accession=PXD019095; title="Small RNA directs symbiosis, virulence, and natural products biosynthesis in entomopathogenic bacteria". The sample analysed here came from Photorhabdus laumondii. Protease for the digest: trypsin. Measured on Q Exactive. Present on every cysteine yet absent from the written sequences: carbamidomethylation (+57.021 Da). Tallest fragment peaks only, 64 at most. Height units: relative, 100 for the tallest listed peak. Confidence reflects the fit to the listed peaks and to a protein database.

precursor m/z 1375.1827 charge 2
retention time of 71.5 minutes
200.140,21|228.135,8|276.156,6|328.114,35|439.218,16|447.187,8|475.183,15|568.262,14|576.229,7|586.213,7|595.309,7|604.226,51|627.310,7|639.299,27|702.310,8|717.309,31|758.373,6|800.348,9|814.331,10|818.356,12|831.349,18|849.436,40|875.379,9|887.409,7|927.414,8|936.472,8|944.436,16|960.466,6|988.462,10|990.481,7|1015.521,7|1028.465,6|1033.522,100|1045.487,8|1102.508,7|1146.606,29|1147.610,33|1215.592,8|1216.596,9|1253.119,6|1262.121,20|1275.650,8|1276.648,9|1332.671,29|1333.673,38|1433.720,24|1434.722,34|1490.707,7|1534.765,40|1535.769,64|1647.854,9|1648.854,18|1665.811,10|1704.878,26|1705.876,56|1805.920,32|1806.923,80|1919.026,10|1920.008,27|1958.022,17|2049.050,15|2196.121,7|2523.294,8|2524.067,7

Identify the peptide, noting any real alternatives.
- NLPDDFEITGLTTGELPSPIAEYEK	firm, 99%

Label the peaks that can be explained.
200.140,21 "a2"|228.135,8 "b2"|276.156,6 "y2"|328.114,35 "int PDD"|439.218,16 "y3"|447.187,8 "?"|475.183,15 "int PDDF"|568.262,14 "y4"|576.229,7 "?"|586.213,7 "?"|595.309,7 "int PSPIAE"|604.226,51 "int PDDFE"|627.310,7 "?"|639.299,27 "y5"|702.310,8 "b6"|717.309,31 "int PDDFEI"|758.373,6 "?"|800.348,9 "?"|814.331,10 "b7-NH3"|818.356,12 "?"|831.349,18 "b7"|849.436,40 "y7"|875.379,9 "?"|887.409,7 "?"|927.414,8 "b8-NH3"|936.472,8 "y8"|944.436,16 "b8"|960.466,6 "?"|988.462,10 "?"|990.481,7 "?"|1015.521,7 "y9-H2O"|1028.465,6 "b9-NH3"|1033.522,100 "y9"|1045.487,8 "b9"|1102.508,7 "b10"|1146.606,29 "y10"|1147.610,33 "y10 isotope"|1215.592,8 "b11"|1216.596,9 "b11 isotope"|1253.119,6 "?"|1262.121,20 "?"|1275.650,8 "y11"|1276.648,9 "y11 isotope"|1332.671,29 "y12"|1333.673,38 "y12 isotope"|1433.720,24 "y13"|1434.722,34 "y13 isotope"|1490.707,7 "?"|1534.765,40 "y14"|1535.769,64 "y14 isotope"|1647.854,9 "y15"|1648.854,18 "?"|1665.811,10 "?"|1704.878,26 "y16"|1705.876,56 "?"|1805.920,32 "y17"|1806.923,80 "?"|1919.026,10 "?"|1920.008,27 "?"|1958.022,17 "?"|2049.050,15 "?"|2196.121,7 "?"|2523.294,8 "?"|2524.067,7 "?"

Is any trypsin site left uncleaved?
There are none.

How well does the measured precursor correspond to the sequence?
theoretical_mz=1375.1764; error=+4.6 ppm.